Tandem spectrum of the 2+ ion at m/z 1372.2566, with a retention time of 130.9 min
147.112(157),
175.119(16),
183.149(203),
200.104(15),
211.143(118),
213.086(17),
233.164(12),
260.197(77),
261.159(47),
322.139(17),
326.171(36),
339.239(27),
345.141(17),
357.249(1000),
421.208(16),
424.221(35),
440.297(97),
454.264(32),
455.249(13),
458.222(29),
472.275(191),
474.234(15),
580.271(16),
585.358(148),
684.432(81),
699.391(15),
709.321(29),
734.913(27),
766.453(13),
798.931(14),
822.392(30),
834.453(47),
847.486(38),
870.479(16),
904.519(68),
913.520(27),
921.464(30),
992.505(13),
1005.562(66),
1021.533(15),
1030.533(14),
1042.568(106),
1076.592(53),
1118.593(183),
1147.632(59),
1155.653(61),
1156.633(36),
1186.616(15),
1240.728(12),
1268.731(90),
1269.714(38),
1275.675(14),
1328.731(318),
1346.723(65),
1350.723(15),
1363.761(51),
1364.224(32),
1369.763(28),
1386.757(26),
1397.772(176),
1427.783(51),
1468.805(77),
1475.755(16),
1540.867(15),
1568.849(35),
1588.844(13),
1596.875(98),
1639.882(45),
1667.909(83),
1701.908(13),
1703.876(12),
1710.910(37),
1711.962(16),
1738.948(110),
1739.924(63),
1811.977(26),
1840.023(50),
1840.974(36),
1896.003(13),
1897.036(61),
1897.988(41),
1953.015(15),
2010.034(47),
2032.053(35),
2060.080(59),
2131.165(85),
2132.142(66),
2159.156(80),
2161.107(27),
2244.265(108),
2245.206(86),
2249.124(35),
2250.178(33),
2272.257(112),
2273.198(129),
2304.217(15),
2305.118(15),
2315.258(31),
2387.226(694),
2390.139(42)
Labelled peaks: {"y1": 147.112, "int(PI-CO)": 183.149, "int(AQ)": 200.104, "int(PI)": 211.143, "int(DP)": 213.086, "y2": 260.197, "int(TGY)": 322.139, "int(IDP)": 326.171, "y3-H2O": 339.239, "y3": 357.249, "int(TGYV)": 421.208, "b4": 440.297, "y4-H2O": 454.264, "y4-NH3": 455.249, "y4": 472.275, "int(PGTAF)": 474.234, "y5": 585.358, "y6": 684.432, "b13^2": 699.391, "b14^2": 734.913, "b8": 766.453, "b15^2": 798.931, "b16^2": 834.453, "y7": 847.486, "y8": 904.519, "b9": 913.520, "y9": 1005.562, "b20-H2O^2": 1021.533, "b20^2": 1030.533, "b10": 1042.568, "y10": 1076.592, "y11": 1147.632, "b11": 1155.653, "b12": 1268.731, "y12": 1275.675, "y13-H2O": 1328.731, "y13": 1346.723, "precursor-NH3^2": 1363.761, "b13": 1397.772, "b14": 1468.805, "y14": 1475.755, "y15": 1588.844, "b15": 1596.875, "b16": 1667.909, "y16": 1701.908, "b17": 1738.948, "b18": 1840.023, "b19": 1897.036, "y19-NH3": 2032.053, "b20": 2060.080, "y20-H2O": 2132.142, "b21": 2159.156, "b22": 2272.257, "y22": 2304.217, "b23": 2387.226}
Best candidate: GIIRPGTAFELLEAQAATGYVIDPIK, very strong
Mods: none | Chemical formula: C126H203N31O37 | Matched intensity: 75% | Backbone bonds with an ion: 19 of 25 | Organism: Homo sapiens | Observed mass: 2742.499 Da | Stretches of unproven order: G1-R4, P5-A8

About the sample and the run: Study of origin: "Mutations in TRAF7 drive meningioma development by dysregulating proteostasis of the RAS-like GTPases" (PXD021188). Species: Homo sapiens. Peptides were produced with trypsin as the protease. These spectra were measured on Q Exactive HF.